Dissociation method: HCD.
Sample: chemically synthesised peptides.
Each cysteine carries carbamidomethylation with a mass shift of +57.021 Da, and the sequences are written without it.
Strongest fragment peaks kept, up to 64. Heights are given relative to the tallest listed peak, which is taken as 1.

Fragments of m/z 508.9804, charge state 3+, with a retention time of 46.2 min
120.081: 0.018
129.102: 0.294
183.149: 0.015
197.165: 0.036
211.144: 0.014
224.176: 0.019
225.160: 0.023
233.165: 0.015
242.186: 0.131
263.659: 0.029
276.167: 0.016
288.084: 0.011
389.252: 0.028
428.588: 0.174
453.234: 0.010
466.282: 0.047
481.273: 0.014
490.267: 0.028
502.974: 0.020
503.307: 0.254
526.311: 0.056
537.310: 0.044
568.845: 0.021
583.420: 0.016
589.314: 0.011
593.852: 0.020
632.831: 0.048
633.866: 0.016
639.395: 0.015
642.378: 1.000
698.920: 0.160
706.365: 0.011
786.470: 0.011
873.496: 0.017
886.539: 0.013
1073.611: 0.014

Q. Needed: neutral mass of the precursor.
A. 1523.919 Da = 3 × (m/z − 1.00728).

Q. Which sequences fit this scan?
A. KLPLSLSFLHLTR, almost certain

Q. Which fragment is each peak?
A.
276.17: y2
389.25: y3
526.31: y4
263.66: y4++
639.40: y5
786.47: y6
873.50: y7
1073.61: y9
537.31: y9++
593.85: y10++
642.38: y11++
428.59: y11+++
698.92: y12++
466.28: y12+++
242.19: b2
886.54: b8
568.85: b10++
633.87: y11-NH3++
224.18: b2-H2O
225.16: b2-NH3
502.97: parent-H2O+++
503.31: parent-NH3+++
183.15: internal-LP-CO
211.14: internal-LP
120.08: immonium F